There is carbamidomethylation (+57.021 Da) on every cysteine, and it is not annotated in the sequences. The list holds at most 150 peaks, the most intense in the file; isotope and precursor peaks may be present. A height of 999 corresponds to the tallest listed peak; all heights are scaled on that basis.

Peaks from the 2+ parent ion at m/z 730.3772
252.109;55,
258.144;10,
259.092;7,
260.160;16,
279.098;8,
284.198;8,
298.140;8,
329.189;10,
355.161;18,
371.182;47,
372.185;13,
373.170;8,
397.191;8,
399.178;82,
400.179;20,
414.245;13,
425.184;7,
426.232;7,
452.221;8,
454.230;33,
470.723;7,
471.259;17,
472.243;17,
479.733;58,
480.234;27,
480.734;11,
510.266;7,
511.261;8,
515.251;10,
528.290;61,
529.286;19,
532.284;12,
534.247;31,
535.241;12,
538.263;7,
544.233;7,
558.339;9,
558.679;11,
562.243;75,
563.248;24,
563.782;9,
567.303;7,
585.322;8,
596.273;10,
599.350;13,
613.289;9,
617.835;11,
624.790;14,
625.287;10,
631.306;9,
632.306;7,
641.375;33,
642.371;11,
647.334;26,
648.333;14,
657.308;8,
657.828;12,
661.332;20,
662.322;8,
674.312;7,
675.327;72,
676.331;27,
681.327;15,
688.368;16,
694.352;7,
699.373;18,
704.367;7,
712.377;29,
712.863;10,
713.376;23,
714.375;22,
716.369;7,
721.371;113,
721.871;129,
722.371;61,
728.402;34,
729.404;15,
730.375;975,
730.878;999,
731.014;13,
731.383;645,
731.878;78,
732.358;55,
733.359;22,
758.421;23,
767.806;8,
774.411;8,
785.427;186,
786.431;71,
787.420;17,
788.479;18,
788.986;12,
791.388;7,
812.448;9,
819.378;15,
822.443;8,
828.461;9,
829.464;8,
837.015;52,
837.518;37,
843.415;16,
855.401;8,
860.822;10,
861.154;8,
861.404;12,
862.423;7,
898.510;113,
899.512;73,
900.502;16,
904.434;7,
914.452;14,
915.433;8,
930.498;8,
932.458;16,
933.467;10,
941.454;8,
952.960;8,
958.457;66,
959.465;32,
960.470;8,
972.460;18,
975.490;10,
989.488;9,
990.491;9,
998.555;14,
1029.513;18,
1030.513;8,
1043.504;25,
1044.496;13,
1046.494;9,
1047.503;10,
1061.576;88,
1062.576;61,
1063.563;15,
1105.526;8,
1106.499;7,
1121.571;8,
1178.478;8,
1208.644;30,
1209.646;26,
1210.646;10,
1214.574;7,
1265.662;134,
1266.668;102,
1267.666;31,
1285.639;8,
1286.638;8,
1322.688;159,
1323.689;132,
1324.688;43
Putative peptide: HGGFYLGSIGGPAAR, 99%
Mass error: +2.1 ppm
Matched intensity: 78%
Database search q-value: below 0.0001
Protein match: Fumarate hydratase class I (fumB, Q1D7K8)
Measured neutral mass: 1458.740 Da
Stretches of unproven order: P12-A14
Marked peaks:
  414.245 y(4)
  528.290 y(6) +GG
  641.375 y(7) +I
  728.402 y(8) +S
  785.427 y(9) +G
  898.510 y(10) +L
  1061.576 y(11) +Y
  1208.644 y(12) +F
  1265.662 y(13) +G
  1322.688 y(14) +G
  252.109 b(3) +HGG
  399.178 b(4) +F
  562.243 b(5) +Y
  675.327 b(6) +L
  819.378 b(8) +GS
  932.458 b(9) +I
  989.488 b(10) +G
  1285.639 b(14)
  511.261 y(6)-NH3
  544.233 b(5)-H2O
  657.308 b(6)-H2O
  914.452 b(9)-H2O
  371.182 a(4)
  534.247 a(5)
  647.334 a(6)
  791.388 a(8)
  721.371 parent-H2O++
  721.871 parent-NH3++
  730.375 parent++
  258.144 int LGS
  425.184 int GGFY
  372.185 a(4) M+1
  400.179 b(4) M+1
  563.248 b(5) M+1
  648.333 a(6) M+1
  676.331 b(6) M+1
  722.371 parent-NH3++ M+1
  729.404 y(8) M+1
  730.878 parent++ M+1
  731.383 parent++ M+2
  731.878 parent++ M+3
  786.431 y(9) M+1
  899.512 y(10) M+1
  933.467 b(9) M+1
  990.491 b(10) M+1
  1062.576 y(11) M+1
  1209.646 y(12) M+1
  1210.646 y(12) M+2
  1266.668 y(13) M+1
  1267.666 y(13) M+2
  1286.638 b(14) M+1
  1323.689 y(14) M+1
  1324.688 y(14) M+2
Looks chimeric with: GMPPPPPLDEEAPEAESAQAR, charge 3, m/z 730.34; its peaks: y(5) 532.284, y(6) 661.332, b(8) 787.420, y(8) 861.404, y(9) 958.457

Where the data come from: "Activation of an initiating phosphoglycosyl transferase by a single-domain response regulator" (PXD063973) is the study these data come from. In terms of species, the sample is from Myxococcus xanthus DK 1622. Conditions of this sample: strain: DK1622 background; material: cells. Cleaved with trypsin. Instrument and fragmentation method: Orbitrap Exploris 480, HCD.